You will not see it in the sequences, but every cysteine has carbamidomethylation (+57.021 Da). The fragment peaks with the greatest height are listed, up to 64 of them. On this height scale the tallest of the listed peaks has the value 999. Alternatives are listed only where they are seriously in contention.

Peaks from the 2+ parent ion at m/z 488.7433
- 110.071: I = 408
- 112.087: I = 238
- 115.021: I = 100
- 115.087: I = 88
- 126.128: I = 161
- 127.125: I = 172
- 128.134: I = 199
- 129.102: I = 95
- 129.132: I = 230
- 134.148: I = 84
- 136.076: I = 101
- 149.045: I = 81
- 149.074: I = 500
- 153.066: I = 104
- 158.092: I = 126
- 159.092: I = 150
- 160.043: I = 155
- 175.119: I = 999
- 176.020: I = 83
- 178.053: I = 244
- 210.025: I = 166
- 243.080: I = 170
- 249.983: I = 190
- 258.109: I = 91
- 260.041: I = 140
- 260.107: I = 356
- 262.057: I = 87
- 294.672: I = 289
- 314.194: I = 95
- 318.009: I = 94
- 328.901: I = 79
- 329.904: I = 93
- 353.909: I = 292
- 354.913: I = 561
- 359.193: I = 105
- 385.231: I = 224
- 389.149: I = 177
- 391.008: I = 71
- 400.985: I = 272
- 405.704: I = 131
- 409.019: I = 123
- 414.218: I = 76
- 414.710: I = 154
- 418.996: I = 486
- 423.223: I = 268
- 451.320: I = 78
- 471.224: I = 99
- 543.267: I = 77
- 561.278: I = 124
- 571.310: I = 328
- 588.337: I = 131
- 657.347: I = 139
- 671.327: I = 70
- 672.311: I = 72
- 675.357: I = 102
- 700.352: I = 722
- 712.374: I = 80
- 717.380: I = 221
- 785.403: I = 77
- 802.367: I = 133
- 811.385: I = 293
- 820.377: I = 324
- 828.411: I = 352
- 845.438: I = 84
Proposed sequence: MQEWARR, 95%
Mods: none
Calculated monoisotopic mass: 975.4709 Da
Intensity explained: 44%
Source protein: NADH dehydrogenase [ubiquinone] 1 beta subcomplex subunit 11, mitochondrial (Ndufb11, O09111)
Protein positions: 112-118
Organism: Mus musculus
Order not shown by the fragments: W4-R6
Annotated peaks: immonium R-NH3 112.087; y1-NH3 158.092; immonium W 159.092; y1 175.119; b2-NH3 243.080; QE internal 258.109; b2 260.107; y4++ 294.672; y2-NH3 314.194; y5++ 359.193; y3-NH3 385.231; b3 389.149; y6-H2O++ 414.218; y6-NH3++ 414.710; y6++ 423.223; EWAR internal 543.267; y4-NH3 571.310; y4 588.337; y5-NH3 700.352; y5 717.380; b6 802.367; y6-NH3 828.411; y6 845.438

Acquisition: Species in the dataset: Acyrthosiphon pisum and Mus musculus. The study introduces SDC-ACE, an enrichment method for S-palmitoylated peptides based on their co-precipitation with sodium deoxycholate under acidic conditions. It is applied to mouse brain, to six mouse tissues compared by TMTpro labelling, and to brains of diabetic db/db mice versus wild type. The sample: material: tissue membrane protein fraction (pooled TMT mix of six tissues); tmt channels: kidney, heart, brain, liver, brown adipose tissue, white adipose tissue (2 replicates each), tissue mixture; extract: SDC-ACE enriched de-palmitoylated peptides; method: TMTpro labelling, high pH RP fractionation, Orbitrap Exploris 480, HCD; fraction: high pH fraction 03. The proteins underwent trypsin digestion. Precursor fragmentation: HCD.